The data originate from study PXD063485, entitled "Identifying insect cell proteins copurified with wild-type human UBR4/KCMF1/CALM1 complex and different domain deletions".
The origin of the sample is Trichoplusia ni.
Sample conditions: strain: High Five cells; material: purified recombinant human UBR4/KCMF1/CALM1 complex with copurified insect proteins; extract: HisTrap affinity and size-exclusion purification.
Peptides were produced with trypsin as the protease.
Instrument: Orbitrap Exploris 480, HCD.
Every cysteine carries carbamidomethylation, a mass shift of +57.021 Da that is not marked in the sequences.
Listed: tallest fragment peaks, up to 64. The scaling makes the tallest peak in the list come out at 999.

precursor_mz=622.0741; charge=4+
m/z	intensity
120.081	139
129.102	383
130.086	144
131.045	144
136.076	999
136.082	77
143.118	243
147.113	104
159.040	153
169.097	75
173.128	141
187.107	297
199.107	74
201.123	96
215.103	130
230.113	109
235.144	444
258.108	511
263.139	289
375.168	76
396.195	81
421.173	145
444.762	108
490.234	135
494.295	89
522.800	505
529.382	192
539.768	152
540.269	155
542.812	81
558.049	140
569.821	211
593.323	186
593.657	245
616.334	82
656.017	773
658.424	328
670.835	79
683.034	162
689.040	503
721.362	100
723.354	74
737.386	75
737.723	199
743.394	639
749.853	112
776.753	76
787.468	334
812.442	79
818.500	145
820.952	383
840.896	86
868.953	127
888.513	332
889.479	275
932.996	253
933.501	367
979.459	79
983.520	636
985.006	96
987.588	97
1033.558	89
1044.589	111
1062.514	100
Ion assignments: 147.11 y1 +K | 529.38 y4 +LRL | 658.42 y5 +E | 787.47 y6 +E | 888.51 y7 +T | 444.76 y7++ | 987.59 y8 +V | 494.30 y8++ | 820.95 y14++ | 889.48 y15++ +H | 593.32 y15+++ | 933.00 y16++ +S | 983.52 y17++ +T | 656.02 y17+++ | 689.04 y18+++ +V | 743.39 y19+++ +Y | 159.04 b1 +(+43.01)-D | 258.11 b2 +V | 421.17 b3 +Y | 749.85 b13++ | 129.10 y1-H2O | 130.09 y1-NH3 | 812.44 y14-NH3++ | 840.90 b15-H2O++ | 131.05 a1 | 230.11 a2 | 173.13 int(VT-CO) | 187.11 int(VD-CO) | 201.12 int(VT) | 215.10 int(VD) | 235.14 int(VY-CO) | 263.14 int(VY) | 540.27 int(PEVDV) | 136.08 Y immonium | 593.66 y15+++ M+1 | 933.50 y16++ M+1
Putative IDs:
#1 (+43.01)-DVYVTSHGRPEVDVTEELRLK (fairly confident)
Formula: C107H173N31O37; Mass error: +2.6 ppm; Share of listed intensity explained: 74%; Precursor neutral mass: 2484.267 Da; Order not shown by the fragments: G8-D13, L18-L20